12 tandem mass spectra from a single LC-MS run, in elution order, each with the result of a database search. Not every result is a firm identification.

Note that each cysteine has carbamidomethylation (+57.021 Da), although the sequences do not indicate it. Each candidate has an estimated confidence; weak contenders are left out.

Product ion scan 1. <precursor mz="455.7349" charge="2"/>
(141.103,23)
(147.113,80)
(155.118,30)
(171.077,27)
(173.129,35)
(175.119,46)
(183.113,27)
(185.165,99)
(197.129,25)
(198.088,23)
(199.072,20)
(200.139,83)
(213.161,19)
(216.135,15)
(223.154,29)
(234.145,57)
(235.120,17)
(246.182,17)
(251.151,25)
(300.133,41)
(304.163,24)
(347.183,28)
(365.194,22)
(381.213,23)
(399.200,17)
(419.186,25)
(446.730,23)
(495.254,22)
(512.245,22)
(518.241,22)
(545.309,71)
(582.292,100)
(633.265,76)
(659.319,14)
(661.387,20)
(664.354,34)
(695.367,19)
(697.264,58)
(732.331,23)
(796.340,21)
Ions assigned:
* 147.113 = y1
* 198.088 = b2-H2O
* 199.072 = b2-NH3
* 216.135 = y2-H2O
* 234.145 = y2
* 381.213 = y3
* 446.730 = prec-H2O++
* 495.254 = y4
* 512.245 = b5-H2O
* 582.292 = y5
* 659.319 = b6-H2O
* 695.367 = y6
Best match: QSISNFSK
Confidence: high, 99%
Monoisotopic mass: 909.4556 Da
Precursor error: -0.4 ppm
Backbone bonds with an ion: 6 of 7

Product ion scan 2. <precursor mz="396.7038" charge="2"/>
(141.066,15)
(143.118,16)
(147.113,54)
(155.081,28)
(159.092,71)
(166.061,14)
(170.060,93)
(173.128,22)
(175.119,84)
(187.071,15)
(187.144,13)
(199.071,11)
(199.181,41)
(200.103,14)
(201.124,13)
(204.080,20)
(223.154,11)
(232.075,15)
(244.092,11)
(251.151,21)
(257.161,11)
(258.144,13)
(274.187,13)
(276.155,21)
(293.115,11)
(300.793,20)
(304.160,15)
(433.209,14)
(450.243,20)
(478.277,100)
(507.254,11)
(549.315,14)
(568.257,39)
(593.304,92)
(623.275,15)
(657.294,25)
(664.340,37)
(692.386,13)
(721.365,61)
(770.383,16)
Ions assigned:
* 175.119 = y1
* 200.103 = b3
* 244.092 = internal GAD
* 257.161 = y2-NH3
* 274.187 = y2
* 478.277 = y4
* 593.304 = y5
* 664.340 = y6
* 721.365 = y7
Best match: AGADGFVR
Confidence: high, 99%
Monoisotopic mass: 791.3926 Da
Precursor error: +0.6 ppm
Backbone bonds with an ion: 6 of 7

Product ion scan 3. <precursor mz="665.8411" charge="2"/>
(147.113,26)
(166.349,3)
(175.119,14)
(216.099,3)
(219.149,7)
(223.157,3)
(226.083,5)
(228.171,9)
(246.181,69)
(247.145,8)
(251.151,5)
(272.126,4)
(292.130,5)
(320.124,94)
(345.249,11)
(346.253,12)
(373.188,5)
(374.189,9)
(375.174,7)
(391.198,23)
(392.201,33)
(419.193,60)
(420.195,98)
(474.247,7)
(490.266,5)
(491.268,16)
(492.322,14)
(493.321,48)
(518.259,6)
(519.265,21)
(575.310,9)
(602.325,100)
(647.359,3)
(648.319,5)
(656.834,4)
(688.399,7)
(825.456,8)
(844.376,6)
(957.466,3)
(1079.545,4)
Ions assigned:
* 175.119 = y1
* 575.310 = y5
* 656.834 = prec-H2O++
* 688.399 = y6
* 825.456 = y7
Best match: ETFQHLSEIAR
Confidence: fairly high, 90%
Monoisotopic mass: 1329.6677 Da
Precursor error: -0.1 ppm
Backbone bonds with an ion: 4 of 10

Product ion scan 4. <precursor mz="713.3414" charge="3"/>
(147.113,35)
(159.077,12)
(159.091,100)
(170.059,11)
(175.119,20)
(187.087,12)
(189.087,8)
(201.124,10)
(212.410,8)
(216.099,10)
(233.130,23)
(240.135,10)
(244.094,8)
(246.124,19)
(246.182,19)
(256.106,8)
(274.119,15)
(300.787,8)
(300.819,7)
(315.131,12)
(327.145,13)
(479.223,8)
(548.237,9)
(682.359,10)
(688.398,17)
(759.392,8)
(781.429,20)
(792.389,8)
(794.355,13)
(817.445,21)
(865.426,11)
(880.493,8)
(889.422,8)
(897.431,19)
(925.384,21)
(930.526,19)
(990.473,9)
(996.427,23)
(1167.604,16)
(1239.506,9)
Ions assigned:
* 147.113 = y1
* 159.077 = b2
* 159.091 = immonium W
* 216.099 = internal QS
* 246.124 = internal SW-CO
* 246.182 = y2
* 256.106 = internal SW-H2O
* 274.119 = internal SW
* 327.145 = b3-H2O
* 688.398 = y6
* 759.392 = y13++
* 817.445 = y7
* 897.431 = y15++
* 930.526 = y8
* 990.473 = y16++
Best match: ASWEM(ox)NSEEKLEQSNIVK
Confidence: fairly high, 90%
Monoisotopic mass: 2136.9997 Da
Precursor error: +1.2 ppm
Backbone bonds with an ion: 8 of 17
Apparently also in the isolation window: STNEAMEWMNSK (2+, m/z 714.30): b2 189.087, y6 794.355, y7 925.384, y8 996.427, y10 1239.506

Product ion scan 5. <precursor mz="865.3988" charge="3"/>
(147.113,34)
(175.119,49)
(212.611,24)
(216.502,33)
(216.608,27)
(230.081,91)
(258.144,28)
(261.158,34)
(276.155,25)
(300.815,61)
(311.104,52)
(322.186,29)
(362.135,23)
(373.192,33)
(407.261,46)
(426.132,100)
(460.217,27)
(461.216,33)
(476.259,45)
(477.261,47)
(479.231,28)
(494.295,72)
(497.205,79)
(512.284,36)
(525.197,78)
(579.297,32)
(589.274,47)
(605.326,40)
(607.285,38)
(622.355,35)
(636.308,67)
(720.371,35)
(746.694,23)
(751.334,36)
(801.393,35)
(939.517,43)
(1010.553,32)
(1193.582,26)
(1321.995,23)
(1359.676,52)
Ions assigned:
* 147.113 = y1
* 258.144 = y2-H2O
* 276.155 = y2
* 311.104 = b2
* 322.186 = internal ALH
* 362.135 = b3-CH4SO
* 426.132 = b3
* 497.205 = a4
* 512.284 = y4
* 525.197 = b4
* 939.517 = y9
* 1010.553 = y10
* 1359.676 = y13
Best match: YM(ox)DVPENNQQGYEAGSVALHVEK
Confidence: fairly high, 90%
Monoisotopic mass: 2593.1755 Da
Precursor error: -0.4 ppm
Backbone bonds with an ion: 9 of 22

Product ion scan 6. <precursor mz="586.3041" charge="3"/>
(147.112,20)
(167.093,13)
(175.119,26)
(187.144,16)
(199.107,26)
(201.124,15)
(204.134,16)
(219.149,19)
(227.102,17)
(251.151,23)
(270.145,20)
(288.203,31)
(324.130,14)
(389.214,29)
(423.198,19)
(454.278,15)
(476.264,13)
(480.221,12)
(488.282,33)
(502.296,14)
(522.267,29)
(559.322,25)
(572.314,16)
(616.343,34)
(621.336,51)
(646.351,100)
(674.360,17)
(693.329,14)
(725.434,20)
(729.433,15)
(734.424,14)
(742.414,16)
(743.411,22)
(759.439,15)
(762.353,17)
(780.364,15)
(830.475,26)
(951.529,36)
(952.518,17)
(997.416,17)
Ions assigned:
* 147.112 = y1
* 204.134 = y2
* 251.151 = b2
* 389.214 = y4
* 480.221 = b4
* 502.296 = y5
* 616.343 = y6
* 693.329 = b6
* 729.433 = y7
* 762.353 = b7-H2O
* 780.364 = b7
* 830.475 = y8
Best match: IHNDVNSFTINLGQGK
Confidence: high, 99%
Monoisotopic mass: 1755.8904 Da
Precursor error: +0.0 ppm
Backbone bonds with an ion: 11 of 15

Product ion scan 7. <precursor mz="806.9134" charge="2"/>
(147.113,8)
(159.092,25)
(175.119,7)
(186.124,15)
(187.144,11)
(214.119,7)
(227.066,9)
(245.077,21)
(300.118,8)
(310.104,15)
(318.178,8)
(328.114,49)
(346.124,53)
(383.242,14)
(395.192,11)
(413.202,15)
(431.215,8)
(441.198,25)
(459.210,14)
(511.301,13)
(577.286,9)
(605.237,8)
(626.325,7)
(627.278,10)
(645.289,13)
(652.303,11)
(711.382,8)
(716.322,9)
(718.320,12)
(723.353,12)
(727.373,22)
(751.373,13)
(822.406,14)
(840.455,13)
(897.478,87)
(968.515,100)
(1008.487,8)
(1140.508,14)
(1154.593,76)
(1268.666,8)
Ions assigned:
* 147.113 = y1
* 186.124 = y2-H2O
* 318.178 = y3
* 395.192 = b7++
* 626.325 = y11-NH3++
* 711.382 = y6
* 1268.666 = y11
Best match: SKESDELIFFVNGK
Confidence: fairly high, 90%
Monoisotopic mass: 1611.8144 Da
Precursor error: -1.4 ppm
Backbone bonds with an ion: 5 of 13

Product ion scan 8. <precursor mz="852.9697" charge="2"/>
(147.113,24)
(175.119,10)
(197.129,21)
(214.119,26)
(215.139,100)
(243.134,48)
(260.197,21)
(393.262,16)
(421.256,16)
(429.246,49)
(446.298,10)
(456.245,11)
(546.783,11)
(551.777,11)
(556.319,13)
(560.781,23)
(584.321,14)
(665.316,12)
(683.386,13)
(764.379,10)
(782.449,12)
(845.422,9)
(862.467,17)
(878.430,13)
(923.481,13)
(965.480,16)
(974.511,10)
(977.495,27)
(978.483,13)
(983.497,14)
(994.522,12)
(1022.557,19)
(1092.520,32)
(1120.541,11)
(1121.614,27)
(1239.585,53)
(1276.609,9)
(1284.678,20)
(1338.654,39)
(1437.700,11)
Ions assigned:
* 147.113 = y1
* 260.197 = y2
* 393.262 = a4
* 421.256 = b4
* 584.321 = b5
* 683.386 = b6
* 782.449 = b7
* 923.481 = y8
* 1022.557 = y9
* 1121.614 = y10
* 1284.678 = y11
Best match: LGLHYVVYSGLENIK
Confidence: fairly high, 90%
Monoisotopic mass: 1703.9247 Da
Precursor error: +0.1 ppm
Backbone bonds with an ion: 6 of 14
Apparently also in the isolation window: EIVNVGHSFHVVFDDSSNQSVLK (3+, m/z 853.09): b2 243.134, y4 446.298, b4 456.245, y8 862.467, y9 977.495, b9 983.497, y10 1092.520, y11 1239.585, y12 1338.654

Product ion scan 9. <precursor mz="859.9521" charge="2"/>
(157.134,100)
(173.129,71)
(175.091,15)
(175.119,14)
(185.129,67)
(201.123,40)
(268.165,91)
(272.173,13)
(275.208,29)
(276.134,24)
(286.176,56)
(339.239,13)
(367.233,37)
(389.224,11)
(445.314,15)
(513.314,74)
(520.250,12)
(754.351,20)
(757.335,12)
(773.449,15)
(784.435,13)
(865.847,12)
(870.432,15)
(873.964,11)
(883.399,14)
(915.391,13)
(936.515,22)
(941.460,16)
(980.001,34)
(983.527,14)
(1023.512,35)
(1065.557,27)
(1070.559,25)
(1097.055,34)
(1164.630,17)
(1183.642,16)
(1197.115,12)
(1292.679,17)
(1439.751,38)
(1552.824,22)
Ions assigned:
* 175.119 = y1
* 276.134 = b2
* 513.314 = y5
* 784.435 = y8
* 983.527 = y10
* 1070.559 = y11
* 1183.642 = y12
Best match: FQLM(ox)LSAQGVDPGLAR
Confidence: high, 99%
Monoisotopic mass: 1717.8821 Da
Precursor error: +4.4 ppm
Backbone bonds with an ion: 7 of 15
Apparently also in the isolation window: AITVFSPDGHLFQVEYAQEAVKK (3+, m/z 859.79): b2 185.129, y2 275.208, b3 286.176, y4 445.314, y7 773.449, y8 936.515, y9 1065.557, y10 1164.630, y11 1292.679, y12 1439.751

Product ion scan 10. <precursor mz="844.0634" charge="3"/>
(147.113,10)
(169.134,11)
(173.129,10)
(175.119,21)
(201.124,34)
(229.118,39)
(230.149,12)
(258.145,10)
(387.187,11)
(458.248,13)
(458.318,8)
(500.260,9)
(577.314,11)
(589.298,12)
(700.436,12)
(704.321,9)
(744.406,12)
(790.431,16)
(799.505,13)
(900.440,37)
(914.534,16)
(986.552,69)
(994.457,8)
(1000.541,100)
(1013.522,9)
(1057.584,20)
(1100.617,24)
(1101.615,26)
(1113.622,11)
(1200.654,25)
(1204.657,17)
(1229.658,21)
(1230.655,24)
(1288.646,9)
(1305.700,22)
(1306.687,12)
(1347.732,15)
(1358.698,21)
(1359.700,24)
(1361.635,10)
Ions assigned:
* 175.119 = y1
* 258.145 = a3
* 589.298 = y5
* 704.321 = y6
* 900.440 = y8
* 994.457 = y18++
* 1013.522 = y9
* 1288.646 = y11
Best match: ADVGSIGGTMSHEFQLPVDIGEDR
Confidence: fairly high, 90%
Monoisotopic mass: 2529.1806 Da
Precursor error: -4.8 ppm
Backbone bonds with an ion: 7 of 23
Apparently also in the isolation window: VETGVLKPGM(ox)VVTFAPVNVTTEVK (3+, m/z 844.47): y1 147.113, b2 229.118, b4 387.187, y7 790.431, y9 986.552, y10 1057.584, y11 1204.657, y12 1305.700

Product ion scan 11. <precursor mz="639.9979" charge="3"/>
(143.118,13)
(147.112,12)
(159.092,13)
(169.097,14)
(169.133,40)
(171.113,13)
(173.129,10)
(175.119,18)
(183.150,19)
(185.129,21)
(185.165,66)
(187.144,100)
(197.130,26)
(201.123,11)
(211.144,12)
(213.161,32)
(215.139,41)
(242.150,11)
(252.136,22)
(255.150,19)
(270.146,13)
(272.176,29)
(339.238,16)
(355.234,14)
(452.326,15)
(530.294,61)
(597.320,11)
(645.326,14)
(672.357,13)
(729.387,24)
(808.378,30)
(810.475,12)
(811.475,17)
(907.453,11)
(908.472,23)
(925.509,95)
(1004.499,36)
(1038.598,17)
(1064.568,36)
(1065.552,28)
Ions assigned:
* 147.112 = y1
* 159.092 = immonium W
* 201.123 = y2-NH3
* 252.136 = internal TPA-H2O
* 270.146 = internal TPA
* 272.176 = a2
* 530.294 = y6
* 645.326 = y7
* 808.378 = y8
* 907.453 = y9
* 1004.499 = y10
Best match: WLPTPATFPVYDPASGAK
Confidence: fairly high, 90%
Monoisotopic mass: 1916.9672 Da
Precursor error: +2.4 ppm
Backbone bonds with an ion: 6 of 17

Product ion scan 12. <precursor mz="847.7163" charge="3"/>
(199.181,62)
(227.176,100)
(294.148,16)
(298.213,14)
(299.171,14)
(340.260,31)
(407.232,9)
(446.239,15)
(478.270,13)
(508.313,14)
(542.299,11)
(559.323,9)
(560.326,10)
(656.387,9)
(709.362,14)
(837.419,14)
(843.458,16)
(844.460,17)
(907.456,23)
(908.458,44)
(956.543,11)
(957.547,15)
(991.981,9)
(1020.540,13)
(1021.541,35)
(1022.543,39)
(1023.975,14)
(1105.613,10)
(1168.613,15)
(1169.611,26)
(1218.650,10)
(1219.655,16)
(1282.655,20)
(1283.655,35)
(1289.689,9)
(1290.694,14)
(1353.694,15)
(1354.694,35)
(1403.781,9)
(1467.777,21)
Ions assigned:
* 837.419 = y14-H2O++
* 991.981 = y17-CH4SO++
* 1023.975 = y17++
Best match: FAM(ox)EPEEFDSDALREFVM(ox)AFK
Confidence: low, 60%

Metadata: Source species: Rattus norvegicus. Recorded for this sample: strain: Sprague-Dawley; material: liver; treatment: none (standard diet alone); dose: 0 mg/kg body weight; medium: standard diet; time: 12 weeks. Digested with trypsin. Instrument used: Q Exactive. Fragmentation used: HCD.